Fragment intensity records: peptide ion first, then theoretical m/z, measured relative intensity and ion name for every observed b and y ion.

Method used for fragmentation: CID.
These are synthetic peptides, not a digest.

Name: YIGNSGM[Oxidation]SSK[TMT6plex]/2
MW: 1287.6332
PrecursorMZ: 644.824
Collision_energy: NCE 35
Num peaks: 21
277.155 15 b2
334.176 4 b3
376.276 35 y1
377.702 7 y5 2+
421.218 7 y6 2+
448.219 12 b4
463.308 36 y2
478.239 8 y7 2+
506.750 100 y8 2+
535.251 7 b5
550.340 58 y3
563.292 20 y9 2+
592.273 8 b6
697.375 18 y4
739.308 6 b7
754.397 37 y5
826.340 3 b8
841.429 39 y6
913.372 6 b9
955.472 8 y7
1012.493 39 y8

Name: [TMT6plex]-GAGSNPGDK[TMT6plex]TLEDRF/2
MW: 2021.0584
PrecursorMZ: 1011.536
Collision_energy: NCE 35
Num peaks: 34
322.187 9 y2
358.229 3 b2
415.250 3 b3
437.214 7 y3
502.282 4 b4
566.257 2 y4
569.327 7 y7 2+
616.325 26 b5
672.370 1 b10 2+
679.341 3 y5
703.878 6 y10 2+
713.378 2 b6
728.912 2 b11 2+
760.899 2 y11 2+
770.399 3 b7
780.389 5 y6
793.433 4 b12 2+
804.415 2 y12 2+
832.926 5 y13 2+
850.946 21 b13 2+
868.444 4 y14 2+
885.426 100 b8
928.997 28 b14 2+
1137.646 90 y7
1242.684 3 b9
1252.673 2 y8
1309.695 2 y9
1343.732 2 b10
1406.748 18 y10
1456.816 2 b11
1520.791 2 y11
1585.859 9 b12
1664.844 3 y13
1700.885 21 b13

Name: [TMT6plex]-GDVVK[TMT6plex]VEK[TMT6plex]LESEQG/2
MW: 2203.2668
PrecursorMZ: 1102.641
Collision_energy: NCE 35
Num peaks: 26
402.219 16 b2
501.287 7 b3
593.366 3 b7 2+
600.355 7 b4
771.995 39 b8 2+
802.967 4 y10 2+
828.537 39 b9 2+
852.501 3 y11 2+
893.058 100 b10 2+
902.035 54 y12 2+
936.574 29 b11 2+
957.613 21 b5
959.549 5 y13 2+
1001.095 82 b12 2+
1019.557 28 y7
1056.682 20 b6
1065.125 64 b13 2+
1148.600 16 y8
1185.724 26 b7
1247.668 16 y9
1542.982 4 b8
1604.926 11 y10
1656.066 2 b9
1703.994 3 y11
1785.109 2 b10
1803.063 10 y12

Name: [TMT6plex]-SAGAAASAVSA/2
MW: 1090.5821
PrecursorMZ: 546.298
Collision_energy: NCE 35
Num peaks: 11
177.087 11 y2
276.155 22 y3
434.225 11 y5
445.261 11 b3
505.262 22 y6
516.298 44 b4
587.335 11 b5
658.372 33 b6
745.404 22 b7
816.441 100 b8
915.510 67 b9

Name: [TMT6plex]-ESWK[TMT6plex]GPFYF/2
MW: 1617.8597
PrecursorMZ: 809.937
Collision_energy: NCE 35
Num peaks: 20
329.150 3 y2
359.213 10 b1
446.245 9 b2
476.218 1 y3
494.279 2 y6 2+
495.295 21 b4 2+
523.805 12 b5 2+
572.332 8 b6 2+
573.271 7 y4
587.318 5 y7 2+
630.292 2 y5
632.324 50 b3
645.866 93 b7 2+
727.398 100 b8 2+
987.550 13 y6
989.582 15 b4
1046.604 8 b5
1173.629 9 y7
1260.661 17 y8
1290.725 2 b7

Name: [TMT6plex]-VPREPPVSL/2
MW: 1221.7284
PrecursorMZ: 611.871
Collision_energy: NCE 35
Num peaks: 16
219.134 4 y2
329.239 30 b1
356.221 3 b4 2+
399.229 3 y7 2+
404.748 4 b5 2+
415.255 4 y4
453.274 17 b6 2+
502.808 23 b7 2+
512.308 57 y5
546.324 29 b8 2+
582.393 12 b3
711.435 32 b4
808.488 1 b5
894.504 100 y8
1004.609 11 b7
1091.641 1 b8

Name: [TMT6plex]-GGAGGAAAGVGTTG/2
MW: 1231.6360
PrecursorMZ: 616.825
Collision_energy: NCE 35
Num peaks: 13
335.156 19 y4
434.225 5 y5
491.246 29 y6
529.293 100 b5
562.283 24 y7
600.330 14 b6
633.320 10 y8
671.367 29 b7
742.405 43 b8
799.426 19 b9
898.494 100 b10
955.516 10 b11
1056.564 10 b12